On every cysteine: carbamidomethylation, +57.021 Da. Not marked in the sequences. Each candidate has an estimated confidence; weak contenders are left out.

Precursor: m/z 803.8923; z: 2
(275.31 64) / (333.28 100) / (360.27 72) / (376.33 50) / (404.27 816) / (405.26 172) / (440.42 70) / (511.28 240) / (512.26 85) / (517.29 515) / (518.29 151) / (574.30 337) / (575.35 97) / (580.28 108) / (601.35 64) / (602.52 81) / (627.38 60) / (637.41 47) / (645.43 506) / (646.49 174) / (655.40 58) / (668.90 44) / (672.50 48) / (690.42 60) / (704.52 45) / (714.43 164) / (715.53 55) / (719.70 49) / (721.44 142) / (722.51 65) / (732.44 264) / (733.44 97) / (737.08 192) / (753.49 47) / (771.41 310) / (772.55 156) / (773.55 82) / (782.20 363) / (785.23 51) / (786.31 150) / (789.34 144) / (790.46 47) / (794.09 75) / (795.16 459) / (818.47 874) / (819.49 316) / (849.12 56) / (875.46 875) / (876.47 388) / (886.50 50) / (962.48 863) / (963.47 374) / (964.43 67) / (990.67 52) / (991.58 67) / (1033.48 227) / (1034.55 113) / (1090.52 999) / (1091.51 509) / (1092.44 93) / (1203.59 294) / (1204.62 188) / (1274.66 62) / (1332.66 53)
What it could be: {"KQMEKDNSELEQK": 0.60}
What each peak is:
(275.31 64) "y2" / (333.28 100) "?" / (360.27 72) "a3" / (376.33 50) "?" / (404.27 816) "y3" / (405.26 172) "y3 M+1" / (440.42 70) "?" / (511.28 240) "?" / (512.26 85) "?" / (517.29 515) "y4 or b4" / (518.29 151) "?" / (574.30 337) "?" / (575.35 97) "?" / (580.28 108) "?" / (601.35 64) "y10-H2O^2" / (602.52 81) "b10^2" / (627.38 60) "b5-H2O" / (637.41 47) "?" / (645.43 506) "b5" / (646.49 174) "?" / (655.40 58) "?" / (668.90 44) "?" / (672.50 48) "?" / (690.42 60) "?" / (704.52 45) "?" / (714.43 164) "?" / (715.53 55) "?" / (719.70 49) "?" / (721.44 142) "?" / (722.51 65) "?" / (732.44 264) "a6" / (733.44 97) "y6" / (737.08 192) "?" / (753.49 47) "?" / (771.41 310) "?" / (772.55 156) "?" / (773.55 82) "?" / (782.20 363) "?" / (785.23 51) "?" / (786.31 150) "?" / (789.34 144) "?" / (790.46 47) "?" / (794.09 75) "?" / (795.16 459) "p-H2O^2" / (818.47 874) "?" / (819.49 316) "?" / (849.12 56) "?" / (875.46 875) "?" / (876.47 388) "?" / (886.50 50) "?" / (962.48 863) "y8" / (963.47 374) "y8 M+1" / (964.43 67) "?" / (990.67 52) "?" / (991.58 67) "?" / (1033.48 227) "?" / (1034.55 113) "?" / (1090.52 999) "y9 or b9" / (1091.51 509) "?" / (1092.44 93) "?" / (1203.59 294) "b10" / (1204.62 188) "b10 M+1" / (1274.66 62) "?" / (1332.66 53) "?"

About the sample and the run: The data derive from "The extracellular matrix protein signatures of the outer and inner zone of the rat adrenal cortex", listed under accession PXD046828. Derived from Rattus norvegicus. Decellularized ECM pellets solubilized in sodium deoxycholate, reduced, alkylated, trypsin digested, C18 desalted; EASY-nLC Reprosil C18-AQ 80 min gradient, LTQ-Orbitrap Velos positive DDA, CID top 21, label-free LFQ. The sample: strain: Sprague-Dawley; extract: decellularized extracellular matrix; sex: female. Digest: trypsin. The measurements used LTQ Orbitrap Velos as the mass spectrometer and CID for fragmentation. Low-resolution MS/MS; allow 0.5 m/z on fragment masses.